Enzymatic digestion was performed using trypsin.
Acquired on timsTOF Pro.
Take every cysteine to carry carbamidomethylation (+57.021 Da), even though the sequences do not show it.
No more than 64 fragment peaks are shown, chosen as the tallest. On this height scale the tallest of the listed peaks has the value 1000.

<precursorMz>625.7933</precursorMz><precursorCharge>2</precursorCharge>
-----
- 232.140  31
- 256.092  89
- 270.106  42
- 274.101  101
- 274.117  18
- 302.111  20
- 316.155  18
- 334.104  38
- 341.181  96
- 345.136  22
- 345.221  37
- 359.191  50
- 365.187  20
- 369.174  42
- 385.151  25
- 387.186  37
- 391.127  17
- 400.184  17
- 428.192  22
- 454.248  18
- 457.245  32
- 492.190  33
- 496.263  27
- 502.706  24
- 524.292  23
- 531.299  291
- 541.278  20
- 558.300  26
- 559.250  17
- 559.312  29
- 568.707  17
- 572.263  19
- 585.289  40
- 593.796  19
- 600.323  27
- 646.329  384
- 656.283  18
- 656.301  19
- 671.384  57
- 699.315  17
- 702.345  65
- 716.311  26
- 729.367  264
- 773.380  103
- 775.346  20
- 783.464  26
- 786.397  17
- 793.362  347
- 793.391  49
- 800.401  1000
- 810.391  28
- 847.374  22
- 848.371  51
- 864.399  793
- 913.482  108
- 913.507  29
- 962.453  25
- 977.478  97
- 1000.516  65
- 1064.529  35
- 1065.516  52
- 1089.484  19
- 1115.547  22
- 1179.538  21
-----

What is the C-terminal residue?
That is arginine (R).

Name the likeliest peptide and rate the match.
ADSIAM(ox)DWLGR
Match confidence: 99%

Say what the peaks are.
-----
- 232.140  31 [y2]
- 256.092  89 [b3-H2O]
- 270.106  42 [unknown]
- 274.101  101 [b3]
- 274.117  18 [int. DW-CO]
- 302.111  20 [int. DW]
- 316.155  18 [unknown]
- 334.104  38 [int. AM(ox)D]
- 341.181  96 [unknown]
- 345.136  22 [unknown]
- 345.221  37 [y3]
- 359.191  50 [a4]
- 365.187  20 [unknown]
- 369.174  42 [b4-H2O]
- 385.151  25 [unknown]
- 387.186  37 [b4]
- 391.127  17 [unknown]
- 400.184  17 [unknown]
- 428.192  22 [unknown]
- 454.248  18 [unknown]
- 457.245  32 [unknown]
- 492.190  33 [unknown]
- 496.263  27 [unknown]
- 502.706  24 [unknown]
- 524.292  23 [unknown]
- 531.299  291 [y4]
- 541.278  20 [unknown]
- 558.300  26 [unknown]
- 559.250  17 [unknown]
- 559.312  29 [unknown]
- 568.707  17 [unknown]
- 572.263  19 [unknown]
- 585.289  40 [unknown]
- 593.796  19 [precursor-CH4SO(2+)]
- 600.323  27 [unknown]
- 646.329  384 [y5]
- 656.283  18 [b7-CH4SO]
- 656.301  19 [unknown]
- 671.384  57 [unknown]
- 699.315  17 [unknown]
- 702.345  65 [unknown]
- 716.311  26 [unknown]
- 729.367  264 [y6-CH4SO]
- 773.380  103 [unknown]
- 775.346  20 [y6-H2O]
- 783.464  26 [unknown]
- 786.397  17 [unknown]
- 793.362  347 [y6]
- 793.391  49 [unknown]
- 800.401  1000 [y7-CH4SO]
- 810.391  28 [unknown]
- 847.374  22 [y7-NH3]
- 848.371  51 [unknown]
- 864.399  793 [y7]
- 913.482  108 [y8-CH4SO]
- 913.507  29 [unknown]
- 962.453  25 [unknown]
- 977.478  97 [y8]
- 1000.516  65 [y9-CH4SO]
- 1064.529  35 [unknown]
- 1065.516  52 [unknown]
- 1089.484  19 [unknown]
- 1115.547  22 [y10-CH4SO]
- 1179.538  21 [y10]
-----

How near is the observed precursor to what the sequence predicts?
Using the theoretical m/z of 625.7953, one obtains an error of -3.3 ppm.

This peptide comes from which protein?
Very low-density lipoprotein receptor-like (lrp13, A0A8C9ZWA4, Sander lucioperca), residues 609 to 619.

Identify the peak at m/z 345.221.
At m/z 345.221: y3, corresponding to the last 3 residues (LGR), charge 1+.